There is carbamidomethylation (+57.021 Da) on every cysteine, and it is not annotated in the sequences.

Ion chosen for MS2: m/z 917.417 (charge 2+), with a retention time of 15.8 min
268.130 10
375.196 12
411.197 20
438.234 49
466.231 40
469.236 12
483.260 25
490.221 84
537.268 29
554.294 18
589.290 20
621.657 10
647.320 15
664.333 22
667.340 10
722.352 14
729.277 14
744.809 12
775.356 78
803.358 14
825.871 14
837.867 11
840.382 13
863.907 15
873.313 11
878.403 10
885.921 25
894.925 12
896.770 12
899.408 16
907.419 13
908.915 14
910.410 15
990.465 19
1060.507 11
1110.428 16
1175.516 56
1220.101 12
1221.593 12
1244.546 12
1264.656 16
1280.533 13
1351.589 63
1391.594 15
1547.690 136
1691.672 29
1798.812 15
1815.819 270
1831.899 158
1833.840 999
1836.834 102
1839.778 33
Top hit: QGTPVAQM(+15.99)TEDAVDAER
P(correct): 90%
Molecular formula: C73H120N22O31S
Monoisotopic mass: 1832.8211 Da
Share of listed intensity explained: 20%
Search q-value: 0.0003
Protein's organism: Homo sapiens
Neutral mass: 1832.819 Da
Termini: one end was not made by the enzyme
Order not shown by the fragments: Q1-T3, P4-V5, Q7-E10, D11-A12, A15-R17
Fragment matches:
ion	m/z
y3	375.196
b5-NH3	466.231
b5	483.260
y4	490.221
b6-NH3	537.268
b6	554.294
y5	589.290
b7-H2O	664.333
y7	775.356
y11	1280.533
y12	1351.589
y14	1547.690

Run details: The analysed material came from Homo sapiens. Proteolysis was carried out with trypsin. Mass spectrometer used: maXis.